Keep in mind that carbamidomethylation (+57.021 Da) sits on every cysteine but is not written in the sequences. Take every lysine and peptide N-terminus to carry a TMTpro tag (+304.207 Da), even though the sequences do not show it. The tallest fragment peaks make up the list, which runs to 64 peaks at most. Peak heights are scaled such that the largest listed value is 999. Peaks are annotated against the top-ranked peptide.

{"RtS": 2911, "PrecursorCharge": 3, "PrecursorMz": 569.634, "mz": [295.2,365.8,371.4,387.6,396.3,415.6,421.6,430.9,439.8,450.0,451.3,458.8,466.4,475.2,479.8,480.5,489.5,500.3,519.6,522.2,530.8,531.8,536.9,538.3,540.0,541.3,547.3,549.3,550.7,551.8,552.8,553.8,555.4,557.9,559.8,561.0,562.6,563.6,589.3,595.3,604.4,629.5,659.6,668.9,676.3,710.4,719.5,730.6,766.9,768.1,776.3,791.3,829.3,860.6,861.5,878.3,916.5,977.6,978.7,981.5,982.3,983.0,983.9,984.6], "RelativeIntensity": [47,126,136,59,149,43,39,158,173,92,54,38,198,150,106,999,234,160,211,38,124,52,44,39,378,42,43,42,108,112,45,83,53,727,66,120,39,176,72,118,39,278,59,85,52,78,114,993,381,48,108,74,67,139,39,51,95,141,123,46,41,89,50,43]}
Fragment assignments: {"371.4": "y3", "500.3": "y4", "629.5": "y5", "730.6": "y6", "365.8": "y6^2", "415.6": "y7^2", "916.5": "y8", "458.8": "y8^2", "559.8": "y10^2", "589.3": "b3", "439.8": "b6^2", "977.6": "b7", "489.5": "b7^2", "540.0": "b8^2", "604.4": "b9^2", "668.9": "b10^2", "710.4": "b11^2", "766.9": "b12^2", "450.0": "y8-H2O^2", "860.6": "b6-H2O", "430.9": "b6-H2O^2", "480.5": "b7-H2O^2", "530.8": "b8-H2O^2", "861.5": "b6-H2O M+1"}
Candidate: GLNSDSVTEET[Dehydrated]LR
Conf.: 0.85
Alternative assignments: none in contention
Share of listed intensity explained: 57%
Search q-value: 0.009

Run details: The biological source of the sample is Mus musculus. Experimental condition: material: liver; mixed channels: liver from 8 mouse strains (129S1/SvImJ, A/J, C57BL/6J, CAST/EiJ, NOD/ShiLtJ, NZO/HlLtJ, PWK/PhJ, WSB/EiJ). Protease used: trypsin. For these measurements the instrument was Orbitrap Eclipse and fragmentation was done by CID. Expect fragment mass errors of up to 0.5 m/z.